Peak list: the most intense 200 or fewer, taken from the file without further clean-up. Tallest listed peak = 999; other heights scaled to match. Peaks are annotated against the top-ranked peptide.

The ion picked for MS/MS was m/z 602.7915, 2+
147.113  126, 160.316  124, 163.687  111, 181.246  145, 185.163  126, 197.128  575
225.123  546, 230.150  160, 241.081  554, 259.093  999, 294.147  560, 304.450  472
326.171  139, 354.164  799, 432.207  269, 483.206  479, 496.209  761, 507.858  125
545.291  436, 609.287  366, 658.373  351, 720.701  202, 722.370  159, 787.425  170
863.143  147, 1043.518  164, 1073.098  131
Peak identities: 259.093: internal EE, 354.164: b3+, 496.209: y4+, 197.128: a2+, 294.147: y2+, 241.081: internal EE-H2O, 225.123: b2+, 483.206: b4+, 545.291: y5-CH4SO+, 609.287: y5+, 658.373: y6-CH4SO+, 432.207: y4-CH4SO+, 230.150: y2-CH4SO+, 722.370: y6+, 326.171: a3+, 147.113: y1+
Call: (-17.03)-QLEELLSDM(+15.99)K (99%)
Formula: C51H85N11O20S | Theoretical neutral mass: 1203.5693 Da | Precursor mass error: -0.7 ppm | Matched intensity: 79% | Bond coverage: 7 of 9 | Order not fixed by the main ion series: Q1-L2, S7-D8

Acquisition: Sample: Homo sapiens. Sample conditions: material: cells; extract: streptavidin pull-down of biotinylated proteins. Digestion: trypsin. Run on Q Exactive HF. Fragment peaks have been charge-reduced to 1+ wherever their charge could be determined.